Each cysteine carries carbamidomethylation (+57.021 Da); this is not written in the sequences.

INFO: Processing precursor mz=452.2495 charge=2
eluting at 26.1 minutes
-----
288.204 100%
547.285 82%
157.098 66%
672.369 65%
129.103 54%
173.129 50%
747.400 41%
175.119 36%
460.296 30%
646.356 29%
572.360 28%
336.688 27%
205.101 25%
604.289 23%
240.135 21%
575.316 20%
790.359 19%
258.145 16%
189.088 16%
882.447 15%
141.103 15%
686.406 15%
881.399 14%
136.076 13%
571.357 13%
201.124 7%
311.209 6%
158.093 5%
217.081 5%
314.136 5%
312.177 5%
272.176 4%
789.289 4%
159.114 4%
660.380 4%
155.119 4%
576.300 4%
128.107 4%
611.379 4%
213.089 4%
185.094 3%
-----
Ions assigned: y1 +R (175.119), y2 +I (288.204), y5 +SGD (547.285), y6 +V (646.356), y7 +T (747.400), b2 +GV (157.098), b3 +T (258.145), y1-NH3 (158.093), b3-H2O (240.135), a2 (129.103), internal-VT-CO (173.129), internal-VT (201.124)
Rank 1: GVTVSGDIR 0.99
Modified residues: none; Precursor error: +2.5 ppm; Explained intensity: 56%; Backbone bonds with an ion: 5 of 8; Protein match: Hydrolase, haloacid dehalogenase-like family (BruAb1_0514, Q57EM9); Protein positions: 134-142; Precursor neutral mass: 902.484 Da; Stretches of unproven order: G1-V2, S5-D7

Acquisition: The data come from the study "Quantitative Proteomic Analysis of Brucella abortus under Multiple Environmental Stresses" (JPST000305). The specimen is from Brucella abortus. Sample conditions: strain: 104-M; material: cells. Cleaved with trypsin. The instrument used was Q Exactive.